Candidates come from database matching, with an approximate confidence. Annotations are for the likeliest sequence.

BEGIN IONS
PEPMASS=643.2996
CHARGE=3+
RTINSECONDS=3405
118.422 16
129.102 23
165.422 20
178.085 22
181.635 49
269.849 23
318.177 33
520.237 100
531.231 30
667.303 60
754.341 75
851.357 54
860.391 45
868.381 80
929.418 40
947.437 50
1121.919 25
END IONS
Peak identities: 318.177 y3 +NGK, 520.237 y5 +SD, 667.303 y6 +F, 754.341 y7 +S, 868.381 y8 +N, 531.231 b5, 860.391 b8 +LSE, 947.437 b9 +S, 129.102 y1-H2O, 851.357 y8-NH3, 929.418 b9-H2O
Best hit: SGEKELSESLNSFSDNGK 90%
Monoisotopic mass: 1926.8807 Da
Error: -1.9 ppm
Explained intensity: 79%
Bonds covered: 8 of 17
Precursor neutral mass: 1926.877 Da

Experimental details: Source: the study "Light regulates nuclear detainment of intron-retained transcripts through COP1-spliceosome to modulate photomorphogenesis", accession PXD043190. Taxonomy: Arabidopsis thaliana. Sample conditions: genotype: DCS3 overexpression (HA tag); treatment: immunoprecipitation bait DCS3 (HA tag). Digestion: trypsin. MS2 spectra: HCD, acquired on Orbitrap Fusion.